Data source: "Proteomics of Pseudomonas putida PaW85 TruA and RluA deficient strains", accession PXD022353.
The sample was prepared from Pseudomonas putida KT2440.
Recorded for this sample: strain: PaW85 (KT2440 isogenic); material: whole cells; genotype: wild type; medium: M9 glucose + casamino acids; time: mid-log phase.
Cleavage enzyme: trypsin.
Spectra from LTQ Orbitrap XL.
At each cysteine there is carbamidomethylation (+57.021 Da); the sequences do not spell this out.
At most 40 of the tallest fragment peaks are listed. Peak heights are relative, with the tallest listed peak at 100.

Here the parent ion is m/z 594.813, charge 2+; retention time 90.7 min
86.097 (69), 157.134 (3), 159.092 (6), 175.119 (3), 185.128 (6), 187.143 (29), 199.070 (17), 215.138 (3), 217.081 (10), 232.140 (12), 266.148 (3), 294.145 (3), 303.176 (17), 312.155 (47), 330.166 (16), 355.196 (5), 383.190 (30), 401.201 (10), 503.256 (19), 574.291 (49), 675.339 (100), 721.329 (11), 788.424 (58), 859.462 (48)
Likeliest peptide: ESLALTAAEQR
Posterior probability: 0.99
Modifications: none | Theoretical neutral mass: 1187.6146 Da | Intensity explained: 93% | Bonds covered: 8 of 10
Fragment annotation: y1 175.119, y2 303.176, y4 503.256, y5 574.291, y6 675.339, y7 788.424, y8 859.462, b2 217.081, b3 330.166, b4 401.201, b2-H2O 199.070, b3-H2O 312.155, b4-H2O 383.190, internal LA-CO 157.134, internal LA 185.128, internal LT-CO 187.143, internal LT 215.138, immonium L/I 86.097